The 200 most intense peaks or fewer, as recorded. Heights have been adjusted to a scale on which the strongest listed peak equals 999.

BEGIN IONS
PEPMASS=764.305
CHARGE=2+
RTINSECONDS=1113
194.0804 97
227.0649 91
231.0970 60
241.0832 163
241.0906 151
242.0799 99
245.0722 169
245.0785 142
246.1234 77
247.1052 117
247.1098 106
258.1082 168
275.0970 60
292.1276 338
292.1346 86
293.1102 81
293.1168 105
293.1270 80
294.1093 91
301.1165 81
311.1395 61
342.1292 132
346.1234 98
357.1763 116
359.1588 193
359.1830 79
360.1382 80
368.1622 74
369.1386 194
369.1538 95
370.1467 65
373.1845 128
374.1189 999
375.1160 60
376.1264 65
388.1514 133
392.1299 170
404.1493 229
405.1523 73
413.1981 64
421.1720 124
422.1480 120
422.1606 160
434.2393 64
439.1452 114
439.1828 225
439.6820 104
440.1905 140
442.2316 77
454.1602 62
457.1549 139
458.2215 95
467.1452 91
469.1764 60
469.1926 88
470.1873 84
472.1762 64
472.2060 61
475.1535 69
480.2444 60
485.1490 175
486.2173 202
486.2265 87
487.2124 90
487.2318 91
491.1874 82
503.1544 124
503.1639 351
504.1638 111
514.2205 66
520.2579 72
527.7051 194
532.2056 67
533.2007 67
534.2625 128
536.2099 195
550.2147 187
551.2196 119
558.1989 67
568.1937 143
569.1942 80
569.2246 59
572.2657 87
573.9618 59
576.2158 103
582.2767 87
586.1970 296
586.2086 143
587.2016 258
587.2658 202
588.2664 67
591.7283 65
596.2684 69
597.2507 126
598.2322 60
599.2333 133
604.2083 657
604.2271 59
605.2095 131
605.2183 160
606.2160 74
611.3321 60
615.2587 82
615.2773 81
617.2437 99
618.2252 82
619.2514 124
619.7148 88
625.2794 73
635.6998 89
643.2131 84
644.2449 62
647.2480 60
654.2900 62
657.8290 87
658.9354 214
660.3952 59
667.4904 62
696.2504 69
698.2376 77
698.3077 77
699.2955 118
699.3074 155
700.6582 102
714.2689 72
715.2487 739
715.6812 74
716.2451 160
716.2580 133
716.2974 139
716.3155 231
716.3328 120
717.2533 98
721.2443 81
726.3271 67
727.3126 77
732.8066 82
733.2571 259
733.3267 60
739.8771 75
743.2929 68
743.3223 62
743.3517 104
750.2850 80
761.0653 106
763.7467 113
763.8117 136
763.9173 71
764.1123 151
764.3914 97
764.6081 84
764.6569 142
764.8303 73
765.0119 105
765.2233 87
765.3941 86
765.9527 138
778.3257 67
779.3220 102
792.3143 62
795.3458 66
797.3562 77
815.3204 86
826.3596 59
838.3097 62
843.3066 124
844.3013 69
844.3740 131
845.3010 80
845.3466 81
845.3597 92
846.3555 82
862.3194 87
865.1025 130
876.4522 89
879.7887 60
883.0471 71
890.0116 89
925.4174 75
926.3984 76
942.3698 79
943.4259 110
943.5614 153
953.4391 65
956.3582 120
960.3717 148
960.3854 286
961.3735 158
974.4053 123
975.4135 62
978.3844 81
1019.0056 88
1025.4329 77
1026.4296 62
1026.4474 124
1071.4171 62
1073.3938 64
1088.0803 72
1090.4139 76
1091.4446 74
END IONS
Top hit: [Acetyl]-SDEETEQVEEQY
P(correct): 99%
Formula: C62H90N14O31
Explained intensity: 29%
Bonds covered: 7 of 11
Protein's organism: Mus musculus
Neutral mass: 1526.595 Da
Fragment matches: 374.1189 -> b3; 715.2487 -> b6-H2O; 604.2083 -> b5; 503.1639 -> b4; 292.1276 -> y2-H2O; 586.1970 -> b5-H2O; 960.3854 -> b8; 733.2571 -> b6; 439.1828 -> y3; 359.1588 -> internal-TEQ; 550.2147 -> y4-H2O; 485.1490 -> b4-H2O; 422.1606 -> y3-NH3; 245.0785 -> b2; 440.1905 -> y3 isotope; 716.2580 -> b6-H2O isotope; 605.2095 -> b5 isotope; 421.1720 -> y3-H2O; 843.3066 -> b7-H2O; 551.2196 -> y4-H2O isotope; 357.1763 -> internal-EQV; 504.1638 -> b4 isotope; 576.2158 -> a5; 346.1234 -> a3; 227.0649 -> b2-H2O; 293.1102 -> y2-NH3; 942.3698 -> b8-H2O; 1025.4329 -> y8; 606.2160 -> b5 2nd isotope; 778.3257 -> y6-NH3; 795.3458 -> y6; 1026.4296 -> y8 isotope; 1071.4171 -> b9-H2O

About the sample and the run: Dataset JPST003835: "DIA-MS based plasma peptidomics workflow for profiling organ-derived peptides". The sample material stems from Mus musculus. The sample: material: muscle; extract: endogenous peptide extract. There was no protease digestion in this experiment. Note that the instrument was timsTOF HT.